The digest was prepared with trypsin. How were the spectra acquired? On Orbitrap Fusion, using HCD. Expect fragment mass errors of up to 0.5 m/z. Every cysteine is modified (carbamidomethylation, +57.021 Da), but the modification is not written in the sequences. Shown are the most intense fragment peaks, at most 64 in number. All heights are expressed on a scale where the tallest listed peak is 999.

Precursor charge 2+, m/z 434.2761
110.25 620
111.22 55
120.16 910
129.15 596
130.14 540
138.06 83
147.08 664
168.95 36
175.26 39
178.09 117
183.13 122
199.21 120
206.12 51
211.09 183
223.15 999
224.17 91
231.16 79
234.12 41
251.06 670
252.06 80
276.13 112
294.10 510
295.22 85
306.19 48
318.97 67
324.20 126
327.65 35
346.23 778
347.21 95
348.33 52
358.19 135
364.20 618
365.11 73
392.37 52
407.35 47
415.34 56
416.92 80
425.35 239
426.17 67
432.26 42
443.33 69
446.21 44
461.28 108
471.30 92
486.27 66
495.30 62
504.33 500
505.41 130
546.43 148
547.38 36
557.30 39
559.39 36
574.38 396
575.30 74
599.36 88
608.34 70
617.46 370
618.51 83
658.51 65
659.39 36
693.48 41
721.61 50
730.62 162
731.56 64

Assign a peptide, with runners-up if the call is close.
1. HILPLFK | 99%

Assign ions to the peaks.
y1 at 147.08, y2 at 294.10, y3 at 407.35, y4 at 504.33, y5 at 617.46, y6 at 730.62, b2 at 251.06, b3 at 364.20, b4 at 461.28, b5 at 574.38, y1-18 at 129.15, y2-18 at 276.13, y4-18 at 486.27, y5-18 at 599.36, b3-18 at 346.23, b4-18 at 443.33, a2 at 223.15, a6 at 693.48, p-18^2+ at 425.35, F immonium at 120.16, b3 13C at 365.11, y4 13C at 505.41, b5 13C at 575.30, y5 13C at 618.51, y6 13C at 731.56